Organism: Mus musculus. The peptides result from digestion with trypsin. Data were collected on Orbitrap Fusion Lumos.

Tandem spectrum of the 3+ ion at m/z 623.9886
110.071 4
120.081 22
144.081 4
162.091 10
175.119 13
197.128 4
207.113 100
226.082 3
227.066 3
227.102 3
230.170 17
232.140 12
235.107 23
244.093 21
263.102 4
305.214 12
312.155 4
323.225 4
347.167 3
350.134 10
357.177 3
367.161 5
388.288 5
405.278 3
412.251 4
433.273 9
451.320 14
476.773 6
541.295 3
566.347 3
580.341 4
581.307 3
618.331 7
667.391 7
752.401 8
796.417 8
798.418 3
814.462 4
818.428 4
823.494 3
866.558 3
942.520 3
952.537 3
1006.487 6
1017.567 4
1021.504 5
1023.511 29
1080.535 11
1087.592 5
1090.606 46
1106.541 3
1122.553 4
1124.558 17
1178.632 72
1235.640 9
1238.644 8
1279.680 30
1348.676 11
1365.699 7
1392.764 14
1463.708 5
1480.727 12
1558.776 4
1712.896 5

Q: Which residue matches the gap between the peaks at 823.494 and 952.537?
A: The separation is 129.043, consistent with glutamate (E) at residue mass 129.043.

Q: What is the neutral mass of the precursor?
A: First m/z − 1.00728, then × 3: 1868.944 Da.

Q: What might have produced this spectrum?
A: SFDQLTPEESK[TMTpro]ER (very strong, 99%)

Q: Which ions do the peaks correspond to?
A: F immonium 120.08; y1 175.12; a2 207.11; int(PE) 227.10; b2 235.11; int(DQ) 244.09; int(FD) 263.10; intact tag 305.21; b3 350.13; int(DQL) 357.18; y4²⁺ 412.25; y5²⁺ 476.77; y6²⁺ 541.30; y7-NH3²⁺ 581.31; y10-NH3²⁺ 752.40; y11²⁺ 818.43; y4 823.49; y5 952.54; y7 1178.63; y8 1279.68; y9 1392.76